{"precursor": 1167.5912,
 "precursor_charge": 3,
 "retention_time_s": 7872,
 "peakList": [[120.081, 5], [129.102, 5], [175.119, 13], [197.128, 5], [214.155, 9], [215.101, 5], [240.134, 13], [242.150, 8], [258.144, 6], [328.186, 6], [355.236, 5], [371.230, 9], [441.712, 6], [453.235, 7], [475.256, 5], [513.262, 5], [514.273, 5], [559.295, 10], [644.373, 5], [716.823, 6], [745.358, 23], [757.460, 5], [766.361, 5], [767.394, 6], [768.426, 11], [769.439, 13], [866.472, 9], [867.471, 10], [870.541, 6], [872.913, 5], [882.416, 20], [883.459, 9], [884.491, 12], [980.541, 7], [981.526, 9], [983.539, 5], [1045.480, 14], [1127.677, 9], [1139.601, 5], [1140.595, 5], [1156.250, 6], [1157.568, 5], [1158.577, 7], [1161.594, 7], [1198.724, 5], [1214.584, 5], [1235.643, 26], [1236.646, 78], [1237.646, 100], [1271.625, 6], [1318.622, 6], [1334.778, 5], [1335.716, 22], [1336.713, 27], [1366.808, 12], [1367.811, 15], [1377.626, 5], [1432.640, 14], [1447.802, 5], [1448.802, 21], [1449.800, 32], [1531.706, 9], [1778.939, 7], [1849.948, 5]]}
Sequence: QLLDFSQKLDINLLDNVVNC[Carbamidomethyl]LYHGEGAQQR
Probability correct: 90%
Mods: carbamidomethylation on C20; Matched intensity: 23%; Backbone bonds with an ion: 11 of 29; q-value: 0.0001; Species: Mus musculus; Stretches of unproven order: Q1-L2, D4-L9, D10-D15, N16-V17, N19-L21, G24-E25, G26-Q29
Annotation:
* 175.119 = y1
* 559.295 = y5
* 745.358 = y7
* 882.416 = y8
* 441.712 = y8 2+
* 1045.480 = y9
* 1432.640 = y12
* 716.823 = y12 2+
* 1531.706 = y13
* 766.361 = y13 2+
* 872.913 = y15 2+
* 1214.584 = y21 2+
* 242.150 = b2
* 355.236 = b3
* 453.235 = b4-NH3
* 214.155 = a2
* 1161.594 = precursor-H2O 3+
* 120.081 = imm(F)
Apparently also in the isolation window: DVLFLKDC[Carbamidomethyl]VGPEVENAC[Carbamidomethyl]ANPAAGTVILLENLR (3+, m/z 1166.60): b2 215.101, b3 328.186, b4 475.256, y5 644.373, y6 757.460, y7 870.541, y10 1127.677, y13 1366.808

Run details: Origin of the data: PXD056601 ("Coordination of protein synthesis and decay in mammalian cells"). The origin of the sample is Mus musculus. The enzyme used for digestion was trypsin. Spectra from Orbitrap Exploris 480, fragmentation method HCD.